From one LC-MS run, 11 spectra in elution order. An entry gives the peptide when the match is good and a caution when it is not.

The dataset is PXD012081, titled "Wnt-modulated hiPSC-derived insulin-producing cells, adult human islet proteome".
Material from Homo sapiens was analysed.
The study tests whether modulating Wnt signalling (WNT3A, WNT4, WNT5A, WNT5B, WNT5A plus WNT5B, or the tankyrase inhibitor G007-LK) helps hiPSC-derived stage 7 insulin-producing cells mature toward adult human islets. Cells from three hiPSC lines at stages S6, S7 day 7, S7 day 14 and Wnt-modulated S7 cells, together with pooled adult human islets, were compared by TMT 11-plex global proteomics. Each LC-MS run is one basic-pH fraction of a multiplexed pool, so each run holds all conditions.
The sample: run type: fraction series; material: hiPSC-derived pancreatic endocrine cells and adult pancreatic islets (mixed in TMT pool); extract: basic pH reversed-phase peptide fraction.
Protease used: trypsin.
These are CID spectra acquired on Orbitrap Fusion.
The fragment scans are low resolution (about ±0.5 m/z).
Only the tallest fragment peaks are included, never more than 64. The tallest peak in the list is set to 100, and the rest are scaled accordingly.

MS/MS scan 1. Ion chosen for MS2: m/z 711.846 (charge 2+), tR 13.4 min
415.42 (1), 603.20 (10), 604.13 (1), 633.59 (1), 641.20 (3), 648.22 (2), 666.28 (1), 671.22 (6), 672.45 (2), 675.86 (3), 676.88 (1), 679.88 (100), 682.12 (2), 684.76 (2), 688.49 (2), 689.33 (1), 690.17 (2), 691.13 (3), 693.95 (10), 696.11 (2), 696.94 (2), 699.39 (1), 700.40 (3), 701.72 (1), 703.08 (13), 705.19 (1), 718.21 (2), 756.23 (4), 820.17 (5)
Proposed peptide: (tmt)-NVM(ox)DDSINNR
ID confidence: 60%
Explained peaks:
415.42 1 unknown
603.20 10 y(5)+
604.13 1 y(5)+ isotope
633.59 1 unknown
641.20 3 unknown
648.22 2 unknown
666.28 1 unknown
671.22 6 unknown
672.45 2 unknown
675.86 3 unknown
676.88 1 unknown
679.88 100 unknown
682.12 2 unknown
684.76 2 unknown
688.49 2 unknown
689.33 1 unknown
690.17 2 unknown
691.13 3 unknown
693.95 10 unknown
696.11 2 unknown
696.94 2 unknown
699.39 1 unknown
700.40 3 y(6)-H2O+
701.72 1 unknown
703.08 13 precursor-H2O++
705.19 1 unknown
718.21 2 y(6)+
756.23 4 unknown
820.17 5 b(5)+

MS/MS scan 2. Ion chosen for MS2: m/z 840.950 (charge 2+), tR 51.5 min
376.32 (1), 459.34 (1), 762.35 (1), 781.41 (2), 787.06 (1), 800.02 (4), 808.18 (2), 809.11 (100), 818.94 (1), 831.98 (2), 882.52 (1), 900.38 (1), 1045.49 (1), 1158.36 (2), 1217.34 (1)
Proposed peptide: (tmt)-AYTSETYLM(ox)K(tmt)
ID confidence: 90%
Explained peaks:
376.32 1 y(1)+
459.34 1 unknown
762.35 1 unknown
781.41 2 unknown
787.06 1 unknown
800.02 4 unknown
808.18 2 unknown
809.11 100 unknown
818.94 1 unknown
831.98 2 precursor-H2O++
882.52 1 unknown
900.38 1 unknown
1045.49 1 b(7)+
1158.36 2 unknown
1217.34 1 unknown

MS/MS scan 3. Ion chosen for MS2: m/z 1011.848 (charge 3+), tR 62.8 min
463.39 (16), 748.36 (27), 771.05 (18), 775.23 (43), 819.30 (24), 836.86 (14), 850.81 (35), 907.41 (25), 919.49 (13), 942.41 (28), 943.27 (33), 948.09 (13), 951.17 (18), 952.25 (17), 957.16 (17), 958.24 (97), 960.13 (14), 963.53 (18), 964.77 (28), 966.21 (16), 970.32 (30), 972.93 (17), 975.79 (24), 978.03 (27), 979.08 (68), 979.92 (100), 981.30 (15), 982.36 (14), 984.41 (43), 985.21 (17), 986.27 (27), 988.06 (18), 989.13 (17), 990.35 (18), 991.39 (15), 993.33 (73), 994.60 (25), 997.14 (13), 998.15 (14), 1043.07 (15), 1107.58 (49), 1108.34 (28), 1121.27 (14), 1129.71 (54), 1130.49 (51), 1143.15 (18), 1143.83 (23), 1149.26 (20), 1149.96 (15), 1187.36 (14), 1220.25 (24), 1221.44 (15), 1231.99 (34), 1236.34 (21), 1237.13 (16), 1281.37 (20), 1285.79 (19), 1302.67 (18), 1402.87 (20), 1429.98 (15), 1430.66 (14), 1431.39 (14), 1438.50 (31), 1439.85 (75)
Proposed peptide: (tmt)-AETEDSGK(tmt)YTC(cam)IASNEAGEVSK(tmt)
ID confidence: 99%
Explained peaks:
463.39 16 unknown
748.36 27 y(5)+
771.05 18 b(10)++
775.23 43 b(5)+
819.30 24 y(6)+
836.86 14 unknown
850.81 35 b(11)++
907.41 25 b(12)++
919.49 13 b(7)+
942.41 28 unknown
943.27 33 b(13)++
948.09 13 unknown
951.17 18 unknown
952.25 17 unknown
957.16 17 unknown
958.24 97 unknown
960.13 14 unknown
963.53 18 unknown
964.77 28 unknown
966.21 16 unknown
970.32 30 unknown
972.93 17 unknown
975.79 24 unknown
978.03 27 unknown
979.08 68 unknown
979.92 100 unknown
981.30 15 unknown
982.36 14 unknown
984.41 43 unknown
985.21 17 unknown
986.27 27 b(14)++
988.06 18 unknown
989.13 17 unknown
990.35 18 unknown
991.39 15 unknown
993.33 73 unknown
994.60 25 unknown
997.14 13 unknown
998.15 14 unknown
1043.07 15 unknown
1107.58 49 unknown
1108.34 28 unknown
1121.27 14 unknown
1129.71 54 y(17)++
1130.49 51 unknown
1143.15 18 unknown
1143.83 23 b(17)++
1149.26 20 unknown
1149.96 15 unknown
1187.36 14 y(18)++
1220.25 24 unknown
1221.44 15 unknown
1231.99 34 unknown
1236.34 21 b(19)++
1237.13 16 unknown
1281.37 20 unknown
1285.79 19 unknown
1302.67 18 y(20)++
1402.87 20 unknown
1429.98 15 unknown
1430.66 14 unknown
1431.39 14 unknown
1438.50 31 unknown
1439.85 75 b(9)+

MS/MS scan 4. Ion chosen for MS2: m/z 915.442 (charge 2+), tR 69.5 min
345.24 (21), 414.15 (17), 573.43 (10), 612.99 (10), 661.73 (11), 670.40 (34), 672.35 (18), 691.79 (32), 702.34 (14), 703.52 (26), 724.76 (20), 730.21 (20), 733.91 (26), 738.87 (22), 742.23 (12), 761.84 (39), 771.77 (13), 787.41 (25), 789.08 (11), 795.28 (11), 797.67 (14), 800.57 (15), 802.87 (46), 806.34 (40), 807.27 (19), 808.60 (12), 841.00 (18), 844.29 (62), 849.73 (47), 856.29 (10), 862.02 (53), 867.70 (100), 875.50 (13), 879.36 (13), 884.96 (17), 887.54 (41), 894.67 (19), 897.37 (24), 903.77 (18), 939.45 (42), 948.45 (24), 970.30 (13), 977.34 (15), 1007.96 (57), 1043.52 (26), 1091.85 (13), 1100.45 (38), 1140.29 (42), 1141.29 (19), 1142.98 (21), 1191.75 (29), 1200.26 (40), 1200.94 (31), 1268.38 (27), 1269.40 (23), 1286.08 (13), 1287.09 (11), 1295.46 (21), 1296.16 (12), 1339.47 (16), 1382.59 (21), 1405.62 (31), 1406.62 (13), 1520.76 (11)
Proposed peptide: (tmt)-M(ox)ETAEYNGQITGASL
ID confidence: 90%
Explained peaks:
345.24 21 unknown
414.15 17 unknown
573.43 10 unknown
612.99 10 unknown
661.73 11 unknown
670.40 34 unknown
672.35 18 y(7)-NH3+
691.79 32 unknown
702.34 14 unknown
703.52 26 unknown
724.76 20 unknown
730.21 20 unknown
733.91 26 unknown
738.87 22 unknown
742.23 12 unknown
761.84 39 unknown
771.77 13 unknown
787.41 25 unknown
789.08 11 unknown
795.28 11 unknown
797.67 14 unknown
800.57 15 unknown
802.87 46 unknown
806.34 40 unknown
807.27 19 unknown
808.60 12 unknown
841.00 18 unknown
844.29 62 unknown
849.73 47 unknown
856.29 10 unknown
862.02 53 unknown
867.70 100 unknown
875.50 13 unknown
879.36 13 unknown
884.96 17 unknown
887.54 41 unknown
894.67 19 unknown
897.37 24 unknown
903.77 18 unknown
939.45 42 unknown
948.45 24 unknown
970.30 13 b(6)+
977.34 15 unknown
1007.96 57 unknown
1043.52 26 unknown
1091.85 13 unknown
1100.45 38 unknown
1140.29 42 unknown
1141.29 19 unknown
1142.98 21 unknown
1191.75 29 unknown
1200.26 40 unknown
1200.94 31 unknown
1268.38 27 unknown
1269.40 23 unknown
1286.08 13 unknown
1287.09 11 unknown
1295.46 21 unknown
1296.16 12 unknown
1339.47 16 unknown
1382.59 21 b(10)+
1405.62 31 unknown
1406.62 13 unknown
1520.76 11 unknown

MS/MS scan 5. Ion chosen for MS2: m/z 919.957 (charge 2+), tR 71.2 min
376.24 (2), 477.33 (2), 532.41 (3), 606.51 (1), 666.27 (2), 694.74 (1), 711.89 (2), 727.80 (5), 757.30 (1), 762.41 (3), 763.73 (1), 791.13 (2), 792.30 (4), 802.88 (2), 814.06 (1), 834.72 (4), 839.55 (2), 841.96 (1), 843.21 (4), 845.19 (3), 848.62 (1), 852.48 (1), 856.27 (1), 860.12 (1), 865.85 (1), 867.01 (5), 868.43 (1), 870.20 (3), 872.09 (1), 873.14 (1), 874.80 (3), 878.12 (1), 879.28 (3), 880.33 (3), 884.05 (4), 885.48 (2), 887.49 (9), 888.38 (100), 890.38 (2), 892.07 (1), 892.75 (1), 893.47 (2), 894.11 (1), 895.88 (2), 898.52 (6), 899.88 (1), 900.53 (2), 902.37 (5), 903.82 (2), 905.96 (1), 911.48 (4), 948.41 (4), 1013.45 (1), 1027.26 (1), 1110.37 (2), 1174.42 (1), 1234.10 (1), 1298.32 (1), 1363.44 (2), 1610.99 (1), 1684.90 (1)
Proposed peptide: (tmt)-C(cam)FEM(ox)SSFVETK(tmt)
ID confidence: 90%
Explained peaks:
376.24 2 y(1)+
477.33 2 unknown
532.41 3 unknown
606.51 1 unknown
666.27 2 b(3)+
694.74 1 unknown
711.89 2 unknown
727.80 5 unknown
757.30 1 unknown
762.41 3 unknown
763.73 1 unknown
791.13 2 unknown
792.30 4 unknown
802.88 2 unknown
814.06 1 unknown
834.72 4 unknown
839.55 2 unknown
841.96 1 unknown
843.21 4 unknown
845.19 3 unknown
848.62 1 unknown
852.48 1 unknown
856.27 1 unknown
860.12 1 unknown
865.85 1 unknown
867.01 5 unknown
868.43 1 unknown
870.20 3 unknown
872.09 1 unknown
873.14 1 unknown
874.80 3 unknown
878.12 1 unknown
879.28 3 unknown
880.33 3 unknown
884.05 4 unknown
885.48 2 unknown
887.49 9 unknown
888.38 100 unknown
890.38 2 unknown
892.07 1 unknown
892.75 1 unknown
893.47 2 unknown
894.11 1 unknown
895.88 2 unknown
898.52 6 unknown
899.88 1 unknown
900.53 2 unknown
902.37 5 unknown
903.82 2 unknown
905.96 1 unknown
911.48 4 unknown
948.41 4 unknown
1013.45 1 unknown
1027.26 1 unknown
1110.37 2 unknown
1174.42 1 unknown
1234.10 1 unknown
1298.32 1 unknown
1363.44 2 unknown
1610.99 1 unknown
1684.90 1 unknown

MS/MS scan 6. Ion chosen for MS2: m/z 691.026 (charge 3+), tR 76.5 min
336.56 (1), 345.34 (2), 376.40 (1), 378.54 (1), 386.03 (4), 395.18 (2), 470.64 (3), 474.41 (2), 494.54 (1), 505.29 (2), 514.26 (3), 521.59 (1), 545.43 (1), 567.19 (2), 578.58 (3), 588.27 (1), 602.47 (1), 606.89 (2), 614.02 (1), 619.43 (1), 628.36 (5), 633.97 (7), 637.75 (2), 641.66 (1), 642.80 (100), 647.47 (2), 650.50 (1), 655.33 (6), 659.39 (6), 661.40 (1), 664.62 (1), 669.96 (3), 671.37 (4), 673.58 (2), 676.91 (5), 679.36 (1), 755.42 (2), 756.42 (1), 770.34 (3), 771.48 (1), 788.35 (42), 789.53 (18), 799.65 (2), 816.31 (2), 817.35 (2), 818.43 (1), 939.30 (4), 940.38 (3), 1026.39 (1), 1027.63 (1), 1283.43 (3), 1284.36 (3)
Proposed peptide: (tmt)-AATESVPC(cam)SPSPLAGEIR
ID confidence: 90%
Explained peaks:
336.56 1 unknown
345.34 2 unknown
376.40 1 unknown
378.54 1 unknown
386.03 4 unknown
395.18 2 unknown
470.64 3 unknown
474.41 2 unknown
494.54 1 unknown
505.29 2 unknown
514.26 3 unknown
521.59 1 unknown
545.43 1 unknown
567.19 2 unknown
578.58 3 unknown
588.27 1 unknown
602.47 1 unknown
606.89 2 unknown
614.02 1 unknown
619.43 1 unknown
628.36 5 unknown
633.97 7 unknown
637.75 2 unknown
641.66 1 unknown
642.80 100 y(12)++
647.47 2 unknown
650.50 1 unknown
655.33 6 unknown
659.39 6 unknown
661.40 1 unknown
664.62 1 unknown
669.96 3 unknown
671.37 4 b(5)-H2O+
673.58 2 unknown
676.91 5 unknown
679.36 1 unknown
755.42 2 y(7)+
756.42 1 y(7)+ isotope
770.34 3 b(6)-H2O+
771.48 1 b(6)-H2O+ isotope
788.35 42 b(6)+
789.53 18 b(6)+ isotope
799.65 2 unknown
816.31 2 unknown
817.35 2 unknown
818.43 1 unknown
939.30 4 y(9)+
940.38 3 y(9)+ isotope
1026.39 1 unknown
1027.63 1 unknown
1283.43 3 y(12)+
1284.36 3 y(12)+ isotope

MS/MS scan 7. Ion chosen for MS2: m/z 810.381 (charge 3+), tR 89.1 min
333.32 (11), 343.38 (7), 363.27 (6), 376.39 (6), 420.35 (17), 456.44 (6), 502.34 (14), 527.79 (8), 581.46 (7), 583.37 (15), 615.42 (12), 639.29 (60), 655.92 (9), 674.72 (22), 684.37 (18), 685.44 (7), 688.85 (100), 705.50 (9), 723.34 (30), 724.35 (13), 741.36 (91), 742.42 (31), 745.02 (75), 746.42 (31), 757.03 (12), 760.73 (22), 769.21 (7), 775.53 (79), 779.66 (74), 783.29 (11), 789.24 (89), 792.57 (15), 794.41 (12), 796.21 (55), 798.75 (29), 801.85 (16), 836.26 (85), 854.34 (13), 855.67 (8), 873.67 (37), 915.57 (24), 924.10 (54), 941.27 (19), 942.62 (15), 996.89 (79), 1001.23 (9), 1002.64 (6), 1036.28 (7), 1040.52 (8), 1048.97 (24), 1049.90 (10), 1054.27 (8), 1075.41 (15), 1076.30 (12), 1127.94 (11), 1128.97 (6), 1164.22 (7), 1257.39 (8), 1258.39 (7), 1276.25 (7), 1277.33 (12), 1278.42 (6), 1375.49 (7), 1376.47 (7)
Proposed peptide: (tmt)-QQEC(cam)PEC(cam)DVLSLGTYSASR
ID confidence: 99%
Explained peaks:
333.32 11 y(3)+
343.38 7 unknown
363.27 6 unknown
376.39 6 unknown
420.35 17 y(4)+
456.44 6 unknown
502.34 14 unknown
527.79 8 y(10)++
581.46 7 b(7)++
583.37 15 y(5)+
615.42 12 b(3)+
639.29 60 unknown
655.92 9 unknown
674.72 22 unknown
684.37 18 y(6)+
685.44 7 y(6)+ isotope
688.85 100 unknown
705.50 9 unknown
723.34 30 unknown
724.35 13 unknown
741.36 91 y(7)+
742.42 31 y(7)+ isotope
745.02 75 b(10)++
746.42 31 unknown
757.03 12 unknown
760.73 22 unknown
769.21 7 unknown
775.53 79 b(4)+
779.66 74 y(14)++
783.29 11 unknown
789.24 89 unknown
792.57 15 unknown
794.41 12 unknown
796.21 55 unknown
798.75 29 unknown
801.85 16 unknown
836.26 85 b(12)-H2O++
854.34 13 y(8)+
855.67 8 unknown
873.67 37 b(13)++
915.57 24 unknown
924.10 54 b(14)++
941.27 19 unknown
942.62 15 unknown
996.89 79 unknown
1001.23 9 unknown
1002.64 6 unknown
1036.28 7 unknown
1040.52 8 unknown
1048.97 24 b(16)++
1049.90 10 unknown
1054.27 8 unknown
1075.41 15 unknown
1076.30 12 unknown
1127.94 11 b(18)++
1128.97 6 unknown
1164.22 7 unknown
1257.39 8 unknown
1258.39 7 unknown
1276.25 7 unknown
1277.33 12 unknown
1278.42 6 unknown
1375.49 7 b(9)+
1376.47 7 b(9)+ isotope

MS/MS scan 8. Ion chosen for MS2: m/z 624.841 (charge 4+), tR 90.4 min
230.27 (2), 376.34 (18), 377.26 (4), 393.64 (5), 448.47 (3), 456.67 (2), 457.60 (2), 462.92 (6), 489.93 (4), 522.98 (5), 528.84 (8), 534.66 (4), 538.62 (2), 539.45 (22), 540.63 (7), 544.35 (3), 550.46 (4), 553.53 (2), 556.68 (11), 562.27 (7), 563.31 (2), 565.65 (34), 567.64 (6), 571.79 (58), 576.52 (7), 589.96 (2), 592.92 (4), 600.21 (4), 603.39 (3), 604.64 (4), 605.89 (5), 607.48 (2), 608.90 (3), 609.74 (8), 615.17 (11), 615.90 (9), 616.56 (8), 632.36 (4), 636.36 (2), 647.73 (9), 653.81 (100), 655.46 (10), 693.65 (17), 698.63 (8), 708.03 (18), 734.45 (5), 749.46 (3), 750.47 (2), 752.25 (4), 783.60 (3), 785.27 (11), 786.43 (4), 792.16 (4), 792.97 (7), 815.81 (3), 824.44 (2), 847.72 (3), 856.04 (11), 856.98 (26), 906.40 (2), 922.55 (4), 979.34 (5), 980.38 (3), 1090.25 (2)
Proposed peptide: (tmt)-NLPVNFEVARESGPPHM(ox)K(tmt)
ID confidence: 90%
Explained peaks:
230.27 2 unknown
376.34 18 y(1)+
377.26 4 y(1)+ isotope
393.64 5 unknown
448.47 3 unknown
456.67 2 unknown
457.60 2 unknown
462.92 6 unknown
489.93 4 unknown
522.98 5 unknown
528.84 8 unknown
534.66 4 unknown
538.62 2 unknown
539.45 22 unknown
540.63 7 unknown
544.35 3 unknown
550.46 4 unknown
553.53 2 unknown
556.68 11 unknown
562.27 7 unknown
563.31 2 unknown
565.65 34 unknown
567.64 6 unknown
571.79 58 unknown
576.52 7 unknown
589.96 2 unknown
592.92 4 unknown
600.21 4 unknown
603.39 3 unknown
604.64 4 unknown
605.89 5 unknown
607.48 2 b(9)++
608.90 3 unknown
609.74 8 unknown
615.17 11 unknown
615.90 9 unknown
616.56 8 unknown
632.36 4 unknown
636.36 2 unknown
647.73 9 unknown
653.81 100 unknown
655.46 10 unknown
693.65 17 unknown
698.63 8 unknown
708.03 18 b(17)+++
734.45 5 unknown
749.46 3 b(5)-H2O+
750.47 2 unknown
752.25 4 unknown
783.60 3 unknown
785.27 11 unknown
786.43 4 unknown
792.16 4 y(12)++
792.97 7 unknown
815.81 3 unknown
824.44 2 unknown
847.72 3 unknown
856.04 11 unknown
856.98 26 unknown
906.40 2 unknown
922.55 4 y(14)++
979.34 5 unknown
980.38 3 unknown
1090.25 2 unknown

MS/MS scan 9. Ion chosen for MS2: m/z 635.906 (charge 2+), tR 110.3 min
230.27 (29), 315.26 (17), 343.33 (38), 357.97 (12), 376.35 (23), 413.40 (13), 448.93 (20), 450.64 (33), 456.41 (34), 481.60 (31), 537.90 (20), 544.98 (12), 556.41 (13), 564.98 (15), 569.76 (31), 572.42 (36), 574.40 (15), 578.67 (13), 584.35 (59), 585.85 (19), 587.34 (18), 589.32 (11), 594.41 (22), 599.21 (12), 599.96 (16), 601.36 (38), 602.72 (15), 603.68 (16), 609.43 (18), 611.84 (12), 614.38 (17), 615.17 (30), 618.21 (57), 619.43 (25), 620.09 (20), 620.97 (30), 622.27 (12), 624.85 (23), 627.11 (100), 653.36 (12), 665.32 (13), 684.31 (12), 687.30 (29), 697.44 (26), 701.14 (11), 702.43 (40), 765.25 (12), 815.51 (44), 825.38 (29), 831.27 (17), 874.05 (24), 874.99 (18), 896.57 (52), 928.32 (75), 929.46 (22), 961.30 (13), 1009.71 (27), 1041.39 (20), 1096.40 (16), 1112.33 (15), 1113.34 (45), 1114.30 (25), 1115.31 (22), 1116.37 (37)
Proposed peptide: (tmt)-LLQLQALSR
ID confidence: 99%
Explained peaks:
230.27 29 unknown
315.26 17 a(1)+
343.33 38 b(1)+
357.97 12 unknown
376.35 23 unknown
413.40 13 unknown
448.93 20 unknown
450.64 33 unknown
456.41 34 b(2)+
481.60 31 unknown
537.90 20 unknown
544.98 12 unknown
556.41 13 a(3)+
564.98 15 unknown
569.76 31 unknown
572.42 36 unknown
574.40 15 y(5)+
578.67 13 unknown
584.35 59 b(3)+
585.85 19 unknown
587.34 18 unknown
589.32 11 unknown
594.41 22 unknown
599.21 12 unknown
599.96 16 unknown
601.36 38 unknown
602.72 15 unknown
603.68 16 unknown
609.43 18 unknown
611.84 12 unknown
614.38 17 unknown
615.17 30 unknown
618.21 57 unknown
619.43 25 unknown
620.09 20 unknown
620.97 30 unknown
622.27 12 unknown
624.85 23 unknown
627.11 100 precursor-H2O++
653.36 12 unknown
665.32 13 unknown
684.31 12 unknown
687.30 29 y(6)+
697.44 26 b(4)+
701.14 11 unknown
702.43 40 unknown
765.25 12 unknown
815.51 44 y(7)+
825.38 29 b(5)+
831.27 17 unknown
874.05 24 unknown
874.99 18 unknown
896.57 52 b(6)+
928.32 75 y(8)+
929.46 22 y(8)+ isotope
961.30 13 unknown
1009.71 27 b(7)+
1041.39 20 unknown
1096.40 16 unknown
1112.33 15 unknown
1113.34 45 unknown
1114.30 25 unknown
1115.31 22 unknown
1116.37 37 unknown

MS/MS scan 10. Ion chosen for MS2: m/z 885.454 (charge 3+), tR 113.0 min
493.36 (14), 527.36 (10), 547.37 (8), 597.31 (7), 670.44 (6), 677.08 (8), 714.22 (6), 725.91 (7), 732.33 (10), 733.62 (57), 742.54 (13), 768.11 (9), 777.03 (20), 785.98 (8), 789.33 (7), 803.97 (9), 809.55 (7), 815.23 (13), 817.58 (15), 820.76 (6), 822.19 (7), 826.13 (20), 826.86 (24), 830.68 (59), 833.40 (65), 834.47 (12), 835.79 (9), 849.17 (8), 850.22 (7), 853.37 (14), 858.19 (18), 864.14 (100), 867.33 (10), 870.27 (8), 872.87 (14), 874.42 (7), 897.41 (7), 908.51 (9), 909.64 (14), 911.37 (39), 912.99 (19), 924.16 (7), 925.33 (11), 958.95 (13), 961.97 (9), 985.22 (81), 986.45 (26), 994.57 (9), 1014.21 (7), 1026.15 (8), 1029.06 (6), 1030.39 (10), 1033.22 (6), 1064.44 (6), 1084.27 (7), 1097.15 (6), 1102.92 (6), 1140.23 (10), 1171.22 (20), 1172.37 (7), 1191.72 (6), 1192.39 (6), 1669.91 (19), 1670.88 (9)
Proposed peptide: (tmt)-SMVSPVPSPTGTISVPNSC(cam)PASPR
ID confidence: 90%
Explained peaks:
493.36 14 y(9)++
527.36 10 y(5)+
547.37 8 b(3)+
597.31 7 unknown
670.44 6 unknown
677.08 8 unknown
714.22 6 unknown
725.91 7 unknown
732.33 10 unknown
733.62 57 b(13)-H2O++
742.54 13 b(13)++
768.11 9 unknown
777.03 20 b(14)-H2O++
785.98 8 b(14)++
789.33 7 unknown
803.97 9 unknown
809.55 7 unknown
815.23 13 unknown
817.58 15 unknown
820.76 6 y(16)++
822.19 7 unknown
826.13 20 unknown
826.86 24 unknown
830.68 59 unknown
833.40 65 unknown
834.47 12 unknown
835.79 9 b(15)++
849.17 8 unknown
850.22 7 unknown
853.37 14 unknown
858.19 18 unknown
864.14 100 y(17)++
867.33 10 unknown
870.27 8 y(8)-H2O+
872.87 14 unknown
874.42 7 unknown
897.41 7 unknown
908.51 9 unknown
909.64 14 unknown
911.37 39 unknown
912.99 19 y(18)++
924.16 7 unknown
925.33 11 unknown
958.95 13 unknown
961.97 9 unknown
985.22 81 y(9)+
986.45 26 unknown
994.57 9 unknown
1014.21 7 unknown
1026.15 8 unknown
1029.06 6 unknown
1030.39 10 unknown
1033.22 6 unknown
1064.44 6 b(19)++
1084.27 7 y(10)+
1097.15 6 unknown
1102.92 6 unknown
1140.23 10 unknown
1171.22 20 y(11)+
1172.37 7 y(11)+ isotope
1191.72 6 unknown
1192.39 6 unknown
1669.91 19 b(15)+
1670.88 9 b(15)+ isotope

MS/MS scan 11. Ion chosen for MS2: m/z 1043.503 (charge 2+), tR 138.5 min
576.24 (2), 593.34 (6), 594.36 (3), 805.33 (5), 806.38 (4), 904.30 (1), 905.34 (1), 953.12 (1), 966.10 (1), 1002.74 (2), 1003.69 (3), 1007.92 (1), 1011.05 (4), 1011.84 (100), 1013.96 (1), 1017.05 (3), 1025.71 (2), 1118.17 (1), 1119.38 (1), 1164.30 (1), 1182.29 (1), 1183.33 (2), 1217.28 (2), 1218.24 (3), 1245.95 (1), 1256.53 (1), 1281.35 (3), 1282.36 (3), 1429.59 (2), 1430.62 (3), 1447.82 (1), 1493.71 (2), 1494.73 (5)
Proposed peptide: (tmt)-C(cam)GESM(ox)LC(cam)VVPDISAFR
ID confidence: 90%
Explained peaks:
576.24 2 unknown
593.34 6 y(5)+
594.36 3 unknown
805.33 5 y(7)+
806.38 4 unknown
904.30 1 unknown
905.34 1 unknown
953.12 1 unknown
966.10 1 unknown
1002.74 2 unknown
1003.69 3 y(9)+
1007.92 1 unknown
1011.05 4 unknown
1011.84 100 unknown
1013.96 1 unknown
1017.05 3 unknown
1025.71 2 unknown
1118.17 1 unknown
1119.38 1 unknown
1164.30 1 unknown
1182.29 1 unknown
1183.33 2 unknown
1217.28 2 unknown
1218.24 3 unknown
1245.95 1 unknown
1256.53 1 unknown
1281.35 3 b(9)+
1282.36 3 unknown
1429.59 2 unknown
1430.62 3 unknown
1447.82 1 unknown
1493.71 2 unknown
1494.73 5 unknown